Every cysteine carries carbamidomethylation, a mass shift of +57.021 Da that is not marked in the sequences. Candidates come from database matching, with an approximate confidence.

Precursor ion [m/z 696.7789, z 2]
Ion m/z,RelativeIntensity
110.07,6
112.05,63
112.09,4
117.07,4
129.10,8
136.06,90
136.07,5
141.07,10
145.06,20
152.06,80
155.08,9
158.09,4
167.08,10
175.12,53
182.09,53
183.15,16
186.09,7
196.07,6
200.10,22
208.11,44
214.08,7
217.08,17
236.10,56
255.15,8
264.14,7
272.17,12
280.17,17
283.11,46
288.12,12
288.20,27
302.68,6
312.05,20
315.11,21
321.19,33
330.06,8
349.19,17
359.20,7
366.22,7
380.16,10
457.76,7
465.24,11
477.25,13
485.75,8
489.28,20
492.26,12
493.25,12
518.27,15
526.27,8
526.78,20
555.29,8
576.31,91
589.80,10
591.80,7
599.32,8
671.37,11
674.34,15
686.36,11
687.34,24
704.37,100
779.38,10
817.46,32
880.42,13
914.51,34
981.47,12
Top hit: SGS[Phospho]S[Phospho]PIQSSNLR
Confidence in the match: probable, 95%
Alternatives: none found
PTMs: phosphorylation on S3 and phosphorylation on S4
Molecular formula: C49H87N17O26P2
Protein: Stress activated MAP kinase interacting protein Sin1 (NCU00324, Q7RZP0)
Species: Neurospora crassa
Neutral mass: 1391.543 Da
What each peak is: 704.37 (y6); 576.31 (y5); 175.12 (y1); 914.51 (y8); 817.46 (y7); 288.20 (y2); 687.34 (y6-NH3); 145.06 (b2); 489.28 (y4); 492.26 (y9-H3PO4^2); 686.36 (y6-H2O); 214.08 (b3-H3PO4); 457.76 (y8^2); 117.07 (a2); 112.09 (imm. R-NH3); 158.09 (y1-NH3)

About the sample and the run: Organism: Neurospora crassa. Conditions of this sample: strain: FGSC 2489; genotype: wild type; medium: Vogel's salts, pre-grown on 2% sucrose; treatment: D-glucose; dose: 2 mM; time: 2 minute; extract: IMAC phosphopeptide enrichment. Cleavage enzyme: trypsin. Measurements were performed with Q Exactive as the instrument.